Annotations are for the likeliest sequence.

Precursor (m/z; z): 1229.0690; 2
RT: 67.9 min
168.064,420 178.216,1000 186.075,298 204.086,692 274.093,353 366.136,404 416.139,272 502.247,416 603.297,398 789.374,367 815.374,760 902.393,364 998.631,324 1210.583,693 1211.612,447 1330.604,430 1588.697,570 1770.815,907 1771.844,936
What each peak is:
y_7 789.374
y_13 1330.604
b_4 416.139
Interpretation: DDGQASIPTEISGNSPVSPNTQDK
Conf.: 0.60
Neutral mass: 2456.123 Da

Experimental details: Species of origin: Homo sapiens. Sample details: material: retinal pigment epithelium, organelle-enriched fraction; clinical group: early AMD (Minnesota Grading System stage 2). The protease here was trypsin. These spectra were measured on Orbitrap Fusion Lumos.